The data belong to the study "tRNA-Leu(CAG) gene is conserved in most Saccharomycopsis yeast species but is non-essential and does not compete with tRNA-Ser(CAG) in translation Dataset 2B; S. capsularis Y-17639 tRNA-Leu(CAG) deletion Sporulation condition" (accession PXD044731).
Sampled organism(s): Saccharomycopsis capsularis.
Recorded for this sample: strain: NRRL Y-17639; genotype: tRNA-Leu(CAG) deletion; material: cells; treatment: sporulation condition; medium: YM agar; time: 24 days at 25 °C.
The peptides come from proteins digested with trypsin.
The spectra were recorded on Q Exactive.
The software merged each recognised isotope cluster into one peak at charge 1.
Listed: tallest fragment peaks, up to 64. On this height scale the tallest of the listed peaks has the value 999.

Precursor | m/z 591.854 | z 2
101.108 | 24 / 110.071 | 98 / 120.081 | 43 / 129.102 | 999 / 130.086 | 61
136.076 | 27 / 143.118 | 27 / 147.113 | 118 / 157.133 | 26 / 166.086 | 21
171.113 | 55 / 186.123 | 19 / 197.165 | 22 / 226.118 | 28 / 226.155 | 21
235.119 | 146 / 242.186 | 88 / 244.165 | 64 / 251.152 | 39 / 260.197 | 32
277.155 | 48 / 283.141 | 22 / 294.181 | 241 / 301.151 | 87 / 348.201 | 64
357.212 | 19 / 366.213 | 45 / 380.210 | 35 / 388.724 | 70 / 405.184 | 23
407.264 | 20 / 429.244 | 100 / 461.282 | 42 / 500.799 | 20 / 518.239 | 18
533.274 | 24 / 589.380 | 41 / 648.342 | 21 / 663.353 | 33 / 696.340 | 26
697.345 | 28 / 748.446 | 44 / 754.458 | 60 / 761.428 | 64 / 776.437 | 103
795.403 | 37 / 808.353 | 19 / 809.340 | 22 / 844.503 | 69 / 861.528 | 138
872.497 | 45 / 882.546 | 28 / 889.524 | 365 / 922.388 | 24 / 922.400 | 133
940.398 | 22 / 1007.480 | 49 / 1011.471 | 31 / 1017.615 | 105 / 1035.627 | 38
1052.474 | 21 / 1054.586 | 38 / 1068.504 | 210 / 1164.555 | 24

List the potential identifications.
1. KGDKPHLLKF [99%]

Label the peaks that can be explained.
* 101.108 = a1
* 110.071 = immonium H
* 120.081 = immonium F
* 166.086 = y1
* 186.123 = b2
* 277.155 = y2-NH3
* 283.141 = b3-H2O
* 294.181 = y2
* 301.151 = b3
* 348.201 = internal-PHL
* 380.210 = b7-NH3 2+
* 388.724 = b7 2+
* 407.264 = y3
* 429.244 = b4
* 461.282 = internal-PHLL
* 500.799 = b9-NH3 2+
* 589.380 = internal-PHLLK
* 663.353 = b6
* 748.446 = a7
* 754.458 = y6
* 776.437 = b7
* 861.528 = a8
* 872.497 = b8-NH3
* 882.546 = y7
* 889.524 = b8
* 1017.615 = b9

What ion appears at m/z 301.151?
For m/z 301.151, the assignment is b3: the first 3 residues (KGD), charge 1+.

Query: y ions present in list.
y1, y2, y3, y6 and y7.

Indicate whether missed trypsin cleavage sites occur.
2 missed: after K1 and K9.

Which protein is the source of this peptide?
60S ribosomal protein L6 (DASC09_002280, A0AAV5QDS6, Saccharomycopsis crataegensis), residues 169 to 178.